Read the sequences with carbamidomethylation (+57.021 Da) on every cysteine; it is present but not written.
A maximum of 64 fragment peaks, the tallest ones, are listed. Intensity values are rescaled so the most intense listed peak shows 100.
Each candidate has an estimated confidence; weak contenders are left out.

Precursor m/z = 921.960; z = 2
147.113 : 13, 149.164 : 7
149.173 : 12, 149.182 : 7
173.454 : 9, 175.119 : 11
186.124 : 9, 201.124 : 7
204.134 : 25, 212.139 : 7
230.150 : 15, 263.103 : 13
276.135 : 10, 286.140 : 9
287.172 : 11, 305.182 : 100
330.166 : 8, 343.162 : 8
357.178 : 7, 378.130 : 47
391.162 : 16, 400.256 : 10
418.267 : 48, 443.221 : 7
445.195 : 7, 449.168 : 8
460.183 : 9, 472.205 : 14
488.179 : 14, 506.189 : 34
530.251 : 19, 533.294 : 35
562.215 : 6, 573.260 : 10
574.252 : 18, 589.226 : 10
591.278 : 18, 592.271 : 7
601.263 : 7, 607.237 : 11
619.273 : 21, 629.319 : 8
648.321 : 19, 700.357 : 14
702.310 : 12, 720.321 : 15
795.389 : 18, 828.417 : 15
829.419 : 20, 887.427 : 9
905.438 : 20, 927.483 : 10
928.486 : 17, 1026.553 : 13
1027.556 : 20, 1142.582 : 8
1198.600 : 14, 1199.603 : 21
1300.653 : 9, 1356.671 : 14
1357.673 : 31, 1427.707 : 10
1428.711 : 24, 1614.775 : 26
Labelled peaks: 175.119 -> y1 +R | 443.221 -> y3 +HM | 530.251 -> y4 +S | 629.319 -> y5 +V | 700.357 -> y6 +A | 828.417 -> y7 +Q | 927.483 -> y8 +V | 1026.553 -> y9 +V | 1198.600 -> y11 +GD | 1356.671 -> y13 +GT | 1427.707 -> y14 +A | 230.150 -> b2 +TK | 287.172 -> b3 +G | 212.139 -> b2-H2O
Rank 1: TKGEAGTGDVVQAVSHMR - 99%
PTMs: none
Intensity explained: 16%
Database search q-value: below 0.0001
Protein: Pyridoxal 5'-phosphate synthase subunit PdxS (pdxS, Q8RDP7)
Location: 136-153
Species: Fusobacterium nucleatum
Precursor neutral mass: 1841.905 Da
Order not fixed by the main ion series: T1-K2, G6-T7, G8-D9, H16-M17

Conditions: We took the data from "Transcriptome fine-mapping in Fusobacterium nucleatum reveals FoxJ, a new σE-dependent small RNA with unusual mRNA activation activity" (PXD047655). Species of origin: Fusobacterium nucleatum subsp. nucleatum ATCC 23726. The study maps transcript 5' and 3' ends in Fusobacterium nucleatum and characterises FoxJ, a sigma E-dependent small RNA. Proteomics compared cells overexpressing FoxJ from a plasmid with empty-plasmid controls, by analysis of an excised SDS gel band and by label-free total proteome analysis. Conditions of this sample: strain: ATCC 23726; material: cells; genome: NZ_CP028109.1. Digestion of the proteins employed trypsin. Tandem mass spectra were obtained on Orbitrap Fusion by means of HCD fragmentation.